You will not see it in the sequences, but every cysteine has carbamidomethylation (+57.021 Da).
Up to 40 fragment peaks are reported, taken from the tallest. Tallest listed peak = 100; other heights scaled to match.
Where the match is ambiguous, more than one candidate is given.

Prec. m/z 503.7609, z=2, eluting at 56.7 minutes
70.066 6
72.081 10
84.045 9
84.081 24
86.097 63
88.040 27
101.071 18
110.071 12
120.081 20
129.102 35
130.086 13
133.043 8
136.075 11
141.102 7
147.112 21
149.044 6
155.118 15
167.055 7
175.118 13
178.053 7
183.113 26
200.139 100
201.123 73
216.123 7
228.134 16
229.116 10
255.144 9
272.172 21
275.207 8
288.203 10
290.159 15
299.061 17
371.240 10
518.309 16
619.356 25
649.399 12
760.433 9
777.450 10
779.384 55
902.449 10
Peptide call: NICTFVPR
Reliability: confident
Calculated mass: 1005.5066 Da | Error: +0.7 ppm | Matched intensity: 47% | Backbone bonds with an ion: 6 of 7
Matched peaks:
70.066 6 immonium P
72.081 10 immonium V
84.045 9 unassigned
84.081 24 unassigned
86.097 63 immonium L/I
88.040 27 unassigned
101.071 18 unassigned
110.071 12 unassigned
120.081 20 immonium F
129.102 35 unassigned
130.086 13 unassigned
133.043 8 immonium C(cam)
136.075 11 unassigned
141.102 7 unassigned
147.112 21 unassigned
149.044 6 unassigned
155.118 15 unassigned
167.055 7 unassigned
175.118 13 y1+
178.053 7 unassigned
183.113 26 unassigned
200.139 100 a2+
201.123 73 unassigned
216.123 7 unassigned
228.134 16 b2+
229.116 10 unassigned
255.144 9 y2-NH3+
272.172 21 y2+
275.207 8 unassigned
288.203 10 unassigned
290.159 15 unassigned
299.061 17 unassigned
371.240 10 y3+
518.309 16 y4+
619.356 25 y5+
649.399 12 unassigned
760.433 9 unassigned
777.450 10 unassigned
779.384 55 y6+
902.449 10 unassigned

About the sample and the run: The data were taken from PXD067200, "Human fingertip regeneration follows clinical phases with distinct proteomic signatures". The sample originates from Homo sapiens. The sample: material: wound fluid; clinical group: fingertip amputation wound; treatment: silicone finger cap. The digesting enzyme was trypsin. Instrument | Q Exactive HF.